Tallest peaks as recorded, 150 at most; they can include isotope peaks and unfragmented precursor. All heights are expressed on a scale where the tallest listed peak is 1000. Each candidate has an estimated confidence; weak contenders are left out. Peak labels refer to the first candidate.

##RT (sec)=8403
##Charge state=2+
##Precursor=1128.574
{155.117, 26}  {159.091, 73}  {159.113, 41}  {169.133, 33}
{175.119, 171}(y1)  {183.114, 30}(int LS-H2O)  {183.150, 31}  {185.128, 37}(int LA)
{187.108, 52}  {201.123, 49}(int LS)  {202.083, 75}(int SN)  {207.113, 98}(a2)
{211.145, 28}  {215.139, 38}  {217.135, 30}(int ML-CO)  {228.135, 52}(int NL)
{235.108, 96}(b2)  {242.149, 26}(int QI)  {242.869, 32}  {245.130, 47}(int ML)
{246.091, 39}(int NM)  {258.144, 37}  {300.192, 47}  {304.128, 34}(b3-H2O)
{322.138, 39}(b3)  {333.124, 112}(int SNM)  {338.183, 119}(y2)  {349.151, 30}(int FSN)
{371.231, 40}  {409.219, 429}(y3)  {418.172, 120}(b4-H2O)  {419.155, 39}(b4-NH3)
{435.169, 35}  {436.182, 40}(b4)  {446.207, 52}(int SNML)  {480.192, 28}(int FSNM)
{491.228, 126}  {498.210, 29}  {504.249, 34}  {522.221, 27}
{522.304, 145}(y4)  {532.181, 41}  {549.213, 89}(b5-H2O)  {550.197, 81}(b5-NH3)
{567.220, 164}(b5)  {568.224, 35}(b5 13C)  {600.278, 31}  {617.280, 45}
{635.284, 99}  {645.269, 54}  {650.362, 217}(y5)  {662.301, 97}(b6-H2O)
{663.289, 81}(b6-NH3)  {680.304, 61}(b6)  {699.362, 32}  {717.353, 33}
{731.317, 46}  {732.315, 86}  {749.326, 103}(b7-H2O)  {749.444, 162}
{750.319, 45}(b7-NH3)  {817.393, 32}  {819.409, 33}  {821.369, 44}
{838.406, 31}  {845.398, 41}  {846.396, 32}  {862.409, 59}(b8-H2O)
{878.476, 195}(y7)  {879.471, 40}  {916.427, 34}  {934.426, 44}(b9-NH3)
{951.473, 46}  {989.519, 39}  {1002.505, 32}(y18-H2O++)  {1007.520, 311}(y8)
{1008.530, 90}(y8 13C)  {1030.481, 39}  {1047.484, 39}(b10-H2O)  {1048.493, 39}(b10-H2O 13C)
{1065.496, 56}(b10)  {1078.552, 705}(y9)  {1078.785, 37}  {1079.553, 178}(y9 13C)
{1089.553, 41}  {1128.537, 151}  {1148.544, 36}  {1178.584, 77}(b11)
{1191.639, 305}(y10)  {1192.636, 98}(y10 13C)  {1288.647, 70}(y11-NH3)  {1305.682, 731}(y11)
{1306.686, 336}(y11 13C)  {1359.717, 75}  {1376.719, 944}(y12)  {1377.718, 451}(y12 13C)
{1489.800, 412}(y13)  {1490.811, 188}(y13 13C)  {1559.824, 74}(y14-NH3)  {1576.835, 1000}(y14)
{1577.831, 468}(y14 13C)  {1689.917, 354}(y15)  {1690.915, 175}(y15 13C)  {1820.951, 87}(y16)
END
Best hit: SFSNMLSLANLAEEVQIAYR
Posterior probability: 99%
PTMs: none
Theoretical neutral mass: 2255.1256 Da
Observed mass: 2255.133 Da
Order not fixed by the main ion series: S1-F2, E14-V15

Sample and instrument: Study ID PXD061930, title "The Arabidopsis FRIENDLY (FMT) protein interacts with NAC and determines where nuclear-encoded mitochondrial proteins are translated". Organism(s): Arabidopsis thaliana. The sample: material: seedlings; time: 8 days growth, 6 h biotin labelling; medium: liquid medium; extract: streptavidin-purified biotinylated proteins, on-bead trypsin digest. Proteolytic enzyme: trypsin. MS/MS acquired on Q Exactive Plus.